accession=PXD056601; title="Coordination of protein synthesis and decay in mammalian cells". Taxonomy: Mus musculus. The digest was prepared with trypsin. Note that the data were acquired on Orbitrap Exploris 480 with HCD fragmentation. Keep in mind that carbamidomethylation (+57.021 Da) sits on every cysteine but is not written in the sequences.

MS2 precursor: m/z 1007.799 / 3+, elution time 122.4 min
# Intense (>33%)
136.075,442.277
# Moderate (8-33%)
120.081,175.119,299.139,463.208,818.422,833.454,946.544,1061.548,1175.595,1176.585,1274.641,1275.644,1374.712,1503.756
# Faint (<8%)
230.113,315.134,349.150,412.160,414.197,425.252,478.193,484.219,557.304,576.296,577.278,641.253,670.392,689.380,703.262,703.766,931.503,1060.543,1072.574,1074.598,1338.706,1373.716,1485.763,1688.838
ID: QWNYKDDDDDQLFYTQLYLDPGLR (0.90)
Elemental formula: C137H193N33O45; Matched intensity: 49%; Backbone bonds with an ion: 9 of 23; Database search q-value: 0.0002; Species: Mus musculus
Peak identities: imm. F (120.08), imm. Y (136.08), y1+ (175.12), internal-TQ (230.11), b3-NH3+ (412.16), y4-NH3+ (425.25), y4+ (442.28), y5+ (557.30), y6+ (670.39), b11-H2O++ (703.26), b11-NH3++ (703.77), y7+ (833.45), y8+ (946.54), y9+ (1074.60), y11+ (1338.71), y12+ (1485.76)
Probable second peptide in the scan: YYGGAEVVDEIELLCQR/2 at m/z 1007.48, with y3+ (463.21), y4+ (576.30), b6+ (641.25), y5+ (689.38), y6+ (818.42), y7+ (931.50), y8+ (1060.54), y10+ (1274.64), y11+ (1373.72)